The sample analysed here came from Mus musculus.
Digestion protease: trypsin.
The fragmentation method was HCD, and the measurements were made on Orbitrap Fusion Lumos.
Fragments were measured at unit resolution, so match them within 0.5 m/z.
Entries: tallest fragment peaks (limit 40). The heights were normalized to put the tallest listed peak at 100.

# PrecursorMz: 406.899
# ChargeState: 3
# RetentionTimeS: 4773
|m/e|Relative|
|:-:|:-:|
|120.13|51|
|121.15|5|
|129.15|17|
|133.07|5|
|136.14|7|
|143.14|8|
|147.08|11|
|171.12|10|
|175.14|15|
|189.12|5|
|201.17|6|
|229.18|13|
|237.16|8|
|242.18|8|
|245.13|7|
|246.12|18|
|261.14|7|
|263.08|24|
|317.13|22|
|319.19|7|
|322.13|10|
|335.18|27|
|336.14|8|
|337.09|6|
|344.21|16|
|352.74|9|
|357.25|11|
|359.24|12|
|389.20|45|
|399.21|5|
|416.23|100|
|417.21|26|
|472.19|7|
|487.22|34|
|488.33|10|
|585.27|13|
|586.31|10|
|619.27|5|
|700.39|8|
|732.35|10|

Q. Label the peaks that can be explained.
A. 175.14 [y1]; 246.12 [y2]; 359.24 [y3]; 416.23 [y4]; 242.18 [b2]; 357.25 [b3]; 585.27 [b5]; 732.35 [b6]; 229.18 [y2-NH3]; 399.21 [y4-NH3]; 487.22 [y5 or b9²⁺]; 120.13 [immonium F]; 417.21 [y4 M+1]

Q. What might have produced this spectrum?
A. LKDLDFAGLAR (confidence 99%)

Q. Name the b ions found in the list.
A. b2, b3, b5 and b6.

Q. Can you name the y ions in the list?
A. y1, y2, y3 and y4.

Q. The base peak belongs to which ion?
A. It is y4 at m/z 416.23: the last 4 residues (GLAR), charge 1+.

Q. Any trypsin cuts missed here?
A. Number missed: 1, directly after K2.